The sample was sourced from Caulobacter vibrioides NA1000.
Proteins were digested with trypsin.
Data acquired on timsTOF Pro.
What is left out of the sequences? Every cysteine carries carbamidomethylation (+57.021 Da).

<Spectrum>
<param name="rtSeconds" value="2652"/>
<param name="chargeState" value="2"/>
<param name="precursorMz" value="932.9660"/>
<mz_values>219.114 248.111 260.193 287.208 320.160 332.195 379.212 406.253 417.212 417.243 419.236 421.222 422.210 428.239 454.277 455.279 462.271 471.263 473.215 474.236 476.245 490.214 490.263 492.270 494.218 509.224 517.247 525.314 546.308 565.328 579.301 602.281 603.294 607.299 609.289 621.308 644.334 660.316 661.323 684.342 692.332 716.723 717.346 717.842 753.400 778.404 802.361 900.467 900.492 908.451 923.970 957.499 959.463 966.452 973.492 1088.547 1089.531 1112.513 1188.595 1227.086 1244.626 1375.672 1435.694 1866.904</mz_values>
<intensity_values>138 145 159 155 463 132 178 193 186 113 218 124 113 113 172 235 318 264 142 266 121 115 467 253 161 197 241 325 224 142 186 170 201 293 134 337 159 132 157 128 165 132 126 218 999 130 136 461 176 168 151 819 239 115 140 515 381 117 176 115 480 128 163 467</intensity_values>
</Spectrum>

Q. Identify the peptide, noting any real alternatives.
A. TAFIGMGVMGFPMAGHLK (0.99)

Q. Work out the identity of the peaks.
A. AF internal = 219.11, y2 = 260.19, b3 = 320.16, AFI internal = 332.20, y4 = 454.28, a5 = 462.27, b5 = 490.26, PMAGH internal = 494.22, y5 = 525.31, b6-H2O = 603.29, PMAGHL internal = 607.30, b6 = 621.31, b7-H2O = 660.32, y7 = 753.40, y8 = 900.47, b9 = 908.45, precursor-H2O^2 = 923.97, y9 = 957.50, y10 = 1088.55, b11 = 1112.51, y12 = 1244.63, y13 = 1375.67

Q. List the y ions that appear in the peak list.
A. y2, y4, y5, y7, y8, y9, y10, y12 and y13.

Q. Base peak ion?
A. The peak at m/z 753.400 is the ion y7, which here means the last 7 residues (PMAGHLK), charge 1+.

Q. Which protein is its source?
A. 3-hydroxyisobutyrate dehydrogenase (CCNA_01645, A0A0H3C9X7), residues 3 to 20.